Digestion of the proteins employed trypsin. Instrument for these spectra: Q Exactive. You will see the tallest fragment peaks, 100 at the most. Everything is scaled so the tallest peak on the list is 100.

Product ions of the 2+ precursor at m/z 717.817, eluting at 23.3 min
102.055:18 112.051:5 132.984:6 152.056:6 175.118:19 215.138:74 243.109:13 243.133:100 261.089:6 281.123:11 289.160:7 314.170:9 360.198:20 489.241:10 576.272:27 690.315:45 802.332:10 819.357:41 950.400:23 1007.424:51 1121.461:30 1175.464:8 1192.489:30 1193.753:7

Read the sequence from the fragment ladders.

The neutral mass calculated from the precursor m/z 717.817 and charge 2+ is 1433.619 Da.

y series (read from the C-terminus; start 19.018, water plus a proton):
y1 175.118: +156.100 = R
y2 289.160: +114.042 = N
y3 360.198: +71.038 = A
y4 489.241: +129.043 = E
y5 576.272: +87.031 = S
y6 690.315: +114.043 = N
y7 819.357: +129.042 = E
y8 950.400: +131.043 = M
y9 1007.424: +57.024 = G
y10 1121.461: +114.037 = N
y11 1192.489: +71.028 = A
From the end of the y ladder to the whole peptide (MH+): 242.14 = maybe E + L/I, or K + N; order not shown

The b ions, taken from the N-terminus, build up from a proton (1.007):
b2 243.133: +242.126 = maybe E + L/I, or K + N; order not shown
b3 314.170: +71.037 = A

What the steps support is {242.126}ANGMENSEANR; they leave the rest open.

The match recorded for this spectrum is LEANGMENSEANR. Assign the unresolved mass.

LE weighs 242.127, for the gap of 242.126.
The whole peptide comes to 1433.621 Da, against 1433.619 measured.

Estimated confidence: very strong
Ions assigned:
m/z 175.118: y(1)
m/z 289.160: y(2)
m/z 360.198: y(3)
m/z 489.241: y(4)
m/z 576.272: y(5)
m/z 690.315: y(6)
m/z 819.357: y(7)
m/z 950.400: y(8)
m/z 1007.424: y(9)
m/z 1121.461: y(10)
m/z 1192.489: y(11)
m/z 243.133: b(2)
m/z 314.170: b(3)
m/z 802.332: y(7)-NH3
m/z 1175.464: y(11)-NH3
m/z 215.138: a(2)
m/z 243.109: internal ANG
m/z 261.089: internal ME
m/z 102.055: Imm-E